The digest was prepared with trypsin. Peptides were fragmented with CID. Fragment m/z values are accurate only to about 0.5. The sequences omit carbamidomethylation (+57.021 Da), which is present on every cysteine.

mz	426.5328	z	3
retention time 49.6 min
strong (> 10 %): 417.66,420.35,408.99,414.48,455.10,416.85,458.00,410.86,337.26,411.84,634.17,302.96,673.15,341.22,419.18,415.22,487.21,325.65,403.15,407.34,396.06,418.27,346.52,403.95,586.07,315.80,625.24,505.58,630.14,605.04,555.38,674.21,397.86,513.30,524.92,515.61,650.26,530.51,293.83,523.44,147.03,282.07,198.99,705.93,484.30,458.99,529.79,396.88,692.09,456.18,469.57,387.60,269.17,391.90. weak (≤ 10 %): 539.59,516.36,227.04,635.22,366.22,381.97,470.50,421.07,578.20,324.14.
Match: DDQVFSMNPPK
Reliability: 99%
Other candidates: none
Mods: none; Calculated mass: 1276.5758 Da; Matched intensity: 29%; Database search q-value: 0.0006; Order taken from the database: D1-V4, N8-P10
Peak identities:
147.03: y1
302.96: b5++
337.26: y6++
346.52: b6++
410.86: y7++
420.35: precursor-H2O+++
455.10: y4
456.18: y4 M+1
458.00: b4
458.99: b4 M+1
586.07: y5
605.04: b5
673.15: y6
692.09: b6